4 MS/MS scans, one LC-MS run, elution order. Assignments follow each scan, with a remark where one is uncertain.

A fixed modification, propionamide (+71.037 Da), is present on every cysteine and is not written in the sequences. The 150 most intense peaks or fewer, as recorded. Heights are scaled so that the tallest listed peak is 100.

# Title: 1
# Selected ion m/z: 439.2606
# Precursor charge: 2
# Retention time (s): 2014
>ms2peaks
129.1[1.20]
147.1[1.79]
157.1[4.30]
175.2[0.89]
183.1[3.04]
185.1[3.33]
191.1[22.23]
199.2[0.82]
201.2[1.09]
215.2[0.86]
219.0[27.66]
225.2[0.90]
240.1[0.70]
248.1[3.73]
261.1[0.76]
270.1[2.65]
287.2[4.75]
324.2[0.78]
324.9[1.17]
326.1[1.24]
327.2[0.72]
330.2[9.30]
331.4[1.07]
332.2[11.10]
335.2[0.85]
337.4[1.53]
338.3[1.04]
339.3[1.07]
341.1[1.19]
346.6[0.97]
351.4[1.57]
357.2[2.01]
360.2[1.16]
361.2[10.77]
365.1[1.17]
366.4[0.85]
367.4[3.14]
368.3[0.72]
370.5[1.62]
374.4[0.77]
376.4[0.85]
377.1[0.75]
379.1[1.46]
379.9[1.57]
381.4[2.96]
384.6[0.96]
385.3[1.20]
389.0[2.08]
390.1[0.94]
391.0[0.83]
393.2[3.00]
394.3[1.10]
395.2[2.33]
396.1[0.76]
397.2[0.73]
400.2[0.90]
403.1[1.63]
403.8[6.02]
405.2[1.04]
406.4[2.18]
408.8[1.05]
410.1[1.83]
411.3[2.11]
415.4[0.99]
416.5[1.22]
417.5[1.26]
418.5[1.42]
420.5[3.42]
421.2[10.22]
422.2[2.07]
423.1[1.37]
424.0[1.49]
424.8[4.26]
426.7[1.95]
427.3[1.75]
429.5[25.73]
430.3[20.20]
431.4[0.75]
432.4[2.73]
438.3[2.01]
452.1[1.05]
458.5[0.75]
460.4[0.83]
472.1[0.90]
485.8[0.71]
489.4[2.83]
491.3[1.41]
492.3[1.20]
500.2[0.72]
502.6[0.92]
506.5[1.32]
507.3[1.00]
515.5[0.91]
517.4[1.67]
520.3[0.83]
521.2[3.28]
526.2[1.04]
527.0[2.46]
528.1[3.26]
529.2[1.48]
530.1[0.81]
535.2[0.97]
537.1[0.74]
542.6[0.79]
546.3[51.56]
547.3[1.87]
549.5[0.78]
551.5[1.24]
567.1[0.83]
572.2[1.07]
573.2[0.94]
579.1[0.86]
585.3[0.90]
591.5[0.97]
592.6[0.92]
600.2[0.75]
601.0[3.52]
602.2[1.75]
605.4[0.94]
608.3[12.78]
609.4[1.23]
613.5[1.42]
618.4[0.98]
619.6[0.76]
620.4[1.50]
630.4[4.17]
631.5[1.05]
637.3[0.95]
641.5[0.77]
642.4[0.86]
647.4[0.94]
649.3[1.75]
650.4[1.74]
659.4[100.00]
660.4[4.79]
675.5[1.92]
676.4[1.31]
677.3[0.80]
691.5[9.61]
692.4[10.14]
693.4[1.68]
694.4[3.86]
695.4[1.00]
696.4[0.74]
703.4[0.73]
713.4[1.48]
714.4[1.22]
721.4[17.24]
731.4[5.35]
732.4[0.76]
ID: AFIGQLTK
Confidence: confident
Explained peaks: a2 at 191.1 | b2 at 219.0 | y2 at 248.1 | y6^2 at 330.2 | b3 at 332.2 | y3 at 361.2 | y7^2 at 403.8 | precursor-18^2 at 430.3 | y4 at 489.4 | y5 at 546.3 | y5+i at 547.3 | b6 at 630.4 | b6+i at 631.5 | y6 at 659.4 | y6+i at 660.4 | b7 at 731.4 | b7+i at 732.4

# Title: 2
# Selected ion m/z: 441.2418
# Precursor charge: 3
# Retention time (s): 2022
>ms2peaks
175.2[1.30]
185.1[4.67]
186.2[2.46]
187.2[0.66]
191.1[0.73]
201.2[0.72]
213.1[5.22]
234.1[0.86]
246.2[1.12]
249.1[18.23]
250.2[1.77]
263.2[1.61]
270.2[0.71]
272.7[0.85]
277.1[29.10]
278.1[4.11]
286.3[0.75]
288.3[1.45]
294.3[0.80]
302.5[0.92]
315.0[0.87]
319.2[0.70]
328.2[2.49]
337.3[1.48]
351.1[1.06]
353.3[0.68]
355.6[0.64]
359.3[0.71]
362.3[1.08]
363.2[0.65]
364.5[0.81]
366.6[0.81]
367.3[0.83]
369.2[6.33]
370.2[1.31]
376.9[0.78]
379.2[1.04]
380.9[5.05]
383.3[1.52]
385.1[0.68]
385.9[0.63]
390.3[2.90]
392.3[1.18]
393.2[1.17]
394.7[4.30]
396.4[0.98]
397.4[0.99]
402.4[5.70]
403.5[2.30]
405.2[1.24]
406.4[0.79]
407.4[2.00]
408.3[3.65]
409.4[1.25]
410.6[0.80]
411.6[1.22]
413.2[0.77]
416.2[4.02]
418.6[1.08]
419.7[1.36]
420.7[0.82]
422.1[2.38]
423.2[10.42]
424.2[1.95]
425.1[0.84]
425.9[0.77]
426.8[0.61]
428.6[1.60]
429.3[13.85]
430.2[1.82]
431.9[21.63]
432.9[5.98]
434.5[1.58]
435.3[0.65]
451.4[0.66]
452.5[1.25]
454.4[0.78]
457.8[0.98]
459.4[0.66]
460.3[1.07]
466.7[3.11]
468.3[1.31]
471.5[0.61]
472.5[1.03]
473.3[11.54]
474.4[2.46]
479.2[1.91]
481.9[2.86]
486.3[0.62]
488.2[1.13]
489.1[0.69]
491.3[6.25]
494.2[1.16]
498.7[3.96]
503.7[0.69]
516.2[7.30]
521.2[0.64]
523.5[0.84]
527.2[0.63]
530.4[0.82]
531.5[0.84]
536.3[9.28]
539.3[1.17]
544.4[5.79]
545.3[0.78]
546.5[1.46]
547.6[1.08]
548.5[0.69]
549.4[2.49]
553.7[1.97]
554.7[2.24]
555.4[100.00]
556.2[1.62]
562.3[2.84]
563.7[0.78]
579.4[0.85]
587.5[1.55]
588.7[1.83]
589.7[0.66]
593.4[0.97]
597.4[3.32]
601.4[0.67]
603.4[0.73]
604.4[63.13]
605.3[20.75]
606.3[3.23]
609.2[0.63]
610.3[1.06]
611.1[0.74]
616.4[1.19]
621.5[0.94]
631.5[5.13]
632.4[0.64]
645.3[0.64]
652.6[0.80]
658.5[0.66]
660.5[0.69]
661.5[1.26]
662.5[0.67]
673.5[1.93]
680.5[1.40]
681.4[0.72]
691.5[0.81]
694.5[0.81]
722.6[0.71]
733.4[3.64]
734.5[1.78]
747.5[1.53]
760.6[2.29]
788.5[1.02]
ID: unassigned

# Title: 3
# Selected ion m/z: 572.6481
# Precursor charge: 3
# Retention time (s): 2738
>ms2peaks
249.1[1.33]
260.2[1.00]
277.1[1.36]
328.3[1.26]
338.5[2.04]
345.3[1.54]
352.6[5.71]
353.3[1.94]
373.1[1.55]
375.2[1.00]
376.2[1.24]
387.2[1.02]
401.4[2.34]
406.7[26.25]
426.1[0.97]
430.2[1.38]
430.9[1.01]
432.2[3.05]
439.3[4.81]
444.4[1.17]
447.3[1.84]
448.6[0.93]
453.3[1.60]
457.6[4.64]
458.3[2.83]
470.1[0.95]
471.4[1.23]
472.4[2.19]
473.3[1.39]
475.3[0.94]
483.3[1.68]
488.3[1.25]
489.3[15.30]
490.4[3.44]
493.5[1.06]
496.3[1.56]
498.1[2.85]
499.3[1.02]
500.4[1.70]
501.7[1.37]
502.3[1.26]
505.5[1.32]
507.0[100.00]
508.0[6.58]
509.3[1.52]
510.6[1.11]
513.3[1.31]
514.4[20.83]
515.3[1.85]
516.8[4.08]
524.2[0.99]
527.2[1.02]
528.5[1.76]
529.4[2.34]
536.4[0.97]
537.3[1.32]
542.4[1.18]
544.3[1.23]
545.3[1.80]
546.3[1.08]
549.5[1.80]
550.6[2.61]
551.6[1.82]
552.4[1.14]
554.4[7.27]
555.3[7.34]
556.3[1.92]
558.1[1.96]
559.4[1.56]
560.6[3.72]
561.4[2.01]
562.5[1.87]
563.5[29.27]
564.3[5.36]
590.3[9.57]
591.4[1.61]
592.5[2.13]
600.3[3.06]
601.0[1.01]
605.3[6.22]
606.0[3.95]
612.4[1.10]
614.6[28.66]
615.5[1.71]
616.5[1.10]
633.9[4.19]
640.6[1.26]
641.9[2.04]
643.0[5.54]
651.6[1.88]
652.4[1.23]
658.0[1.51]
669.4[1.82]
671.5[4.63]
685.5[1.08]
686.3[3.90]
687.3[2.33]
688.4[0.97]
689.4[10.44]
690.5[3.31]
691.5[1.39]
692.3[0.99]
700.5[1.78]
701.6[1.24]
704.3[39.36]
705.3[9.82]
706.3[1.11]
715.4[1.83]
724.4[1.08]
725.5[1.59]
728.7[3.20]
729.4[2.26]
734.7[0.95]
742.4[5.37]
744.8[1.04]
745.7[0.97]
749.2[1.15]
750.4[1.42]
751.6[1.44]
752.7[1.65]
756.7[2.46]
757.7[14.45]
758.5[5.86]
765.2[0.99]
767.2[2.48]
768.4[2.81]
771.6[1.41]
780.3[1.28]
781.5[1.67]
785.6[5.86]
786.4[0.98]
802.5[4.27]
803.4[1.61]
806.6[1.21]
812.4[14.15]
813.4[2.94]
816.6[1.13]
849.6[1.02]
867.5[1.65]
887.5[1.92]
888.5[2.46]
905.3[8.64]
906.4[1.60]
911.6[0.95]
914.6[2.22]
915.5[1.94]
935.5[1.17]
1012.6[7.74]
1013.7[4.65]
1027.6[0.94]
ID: AHSPDPVPLIVTGGDIK
Confidence: confident
Explained peaks: y4 at 432.2 | y5 at 489.3 | y5+i at 490.4 | y10^2 at 507.0 | b10^2 at 514.4 | b11^2 at 563.5 | y6 at 590.3 | y6+i at 591.4 | b6 at 605.3 | b12^2 at 614.6 | b13^2 at 643.0 | b7-18 at 686.3 | y7 at 689.4 | y7+i at 690.5 | b7 at 704.3 | b7+i at 705.3 | y8 at 802.5 | y8+i at 803.4 | b9 at 914.6 | y10 at 1012.6 | y10+i at 1013.7

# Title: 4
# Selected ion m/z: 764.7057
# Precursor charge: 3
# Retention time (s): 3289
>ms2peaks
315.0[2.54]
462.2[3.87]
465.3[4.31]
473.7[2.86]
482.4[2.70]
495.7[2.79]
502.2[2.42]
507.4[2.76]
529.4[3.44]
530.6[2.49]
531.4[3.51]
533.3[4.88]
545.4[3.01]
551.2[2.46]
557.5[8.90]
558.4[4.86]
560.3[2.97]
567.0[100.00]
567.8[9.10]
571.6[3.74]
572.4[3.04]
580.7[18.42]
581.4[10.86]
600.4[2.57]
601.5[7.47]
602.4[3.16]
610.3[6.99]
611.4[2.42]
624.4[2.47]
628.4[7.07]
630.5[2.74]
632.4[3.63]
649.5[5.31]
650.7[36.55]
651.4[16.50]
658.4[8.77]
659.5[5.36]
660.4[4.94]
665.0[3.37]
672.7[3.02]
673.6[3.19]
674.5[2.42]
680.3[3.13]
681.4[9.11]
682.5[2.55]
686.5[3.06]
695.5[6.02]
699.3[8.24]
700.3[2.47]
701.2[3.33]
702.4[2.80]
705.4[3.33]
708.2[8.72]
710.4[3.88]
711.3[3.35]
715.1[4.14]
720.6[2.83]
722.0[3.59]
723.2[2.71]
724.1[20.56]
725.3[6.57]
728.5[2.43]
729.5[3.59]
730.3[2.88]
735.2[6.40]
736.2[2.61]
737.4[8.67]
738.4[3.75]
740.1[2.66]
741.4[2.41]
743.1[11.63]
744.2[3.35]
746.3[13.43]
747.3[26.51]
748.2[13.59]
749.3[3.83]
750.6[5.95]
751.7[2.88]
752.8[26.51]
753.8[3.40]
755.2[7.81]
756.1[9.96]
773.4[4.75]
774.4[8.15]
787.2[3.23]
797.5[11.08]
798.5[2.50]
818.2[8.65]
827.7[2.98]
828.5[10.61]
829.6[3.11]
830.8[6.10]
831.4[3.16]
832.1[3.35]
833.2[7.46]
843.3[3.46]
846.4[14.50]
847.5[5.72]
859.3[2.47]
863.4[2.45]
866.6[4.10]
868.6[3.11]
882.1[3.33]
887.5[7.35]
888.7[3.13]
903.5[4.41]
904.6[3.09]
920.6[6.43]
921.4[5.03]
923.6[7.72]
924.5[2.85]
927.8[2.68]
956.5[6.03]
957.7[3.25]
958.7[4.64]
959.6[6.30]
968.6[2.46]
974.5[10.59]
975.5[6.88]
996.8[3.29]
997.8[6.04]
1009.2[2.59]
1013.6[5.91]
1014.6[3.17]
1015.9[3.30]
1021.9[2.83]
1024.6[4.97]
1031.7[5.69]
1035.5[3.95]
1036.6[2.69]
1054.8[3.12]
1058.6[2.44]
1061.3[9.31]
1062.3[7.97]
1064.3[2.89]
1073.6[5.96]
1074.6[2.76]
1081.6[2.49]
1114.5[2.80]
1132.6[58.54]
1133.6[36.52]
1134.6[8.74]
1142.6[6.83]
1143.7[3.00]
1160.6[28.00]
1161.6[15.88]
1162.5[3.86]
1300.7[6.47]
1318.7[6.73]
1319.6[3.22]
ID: EGKDVVAFGAGEPDFDTPDVVK
Confidence: confident
Explained peaks: y10^2 at 567.0 | b12^2 at 580.7 | b6 at 628.4 | y6 at 658.4 | b7-18 at 681.4 | b7-18+i at 682.5 | b7 at 699.3 | b7+i at 700.3 | y14^2 at 724.1 | y7 at 773.4 | y15^2 at 797.5 | b16^2 at 818.2 | b8-18 at 828.5 | b8-18+i at 829.6 | b8 at 846.4 | b8+i at 847.5 | y8 at 920.6 | b10 at 974.5 | b10+i at 975.5 | y9 at 1035.5 | y9+i at 1036.6 | y10 at 1132.6 | y10+i at 1133.6 | b12 at 1160.6 | b12+i at 1161.6 | y12 at 1318.7 | y12+i at 1319.6

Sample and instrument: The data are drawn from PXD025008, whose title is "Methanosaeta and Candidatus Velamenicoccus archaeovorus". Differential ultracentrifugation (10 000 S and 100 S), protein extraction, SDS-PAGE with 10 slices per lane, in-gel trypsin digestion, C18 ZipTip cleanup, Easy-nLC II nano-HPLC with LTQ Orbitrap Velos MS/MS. Conditions of this sample: run type: fraction series; organism: Methanosaeta and Candidatus Velamenicoccus archaeovorus (enrichment culture); material: cells; medium: methanogenic medium with limonene as carbon source; extract: 10 000 S pellet (10kS cells); fraction: gel slice 02. The proteins underwent trypsin digestion. Measured on LTQ Orbitrap Velos (CID). Expect fragment mass errors of up to 0.5 m/z.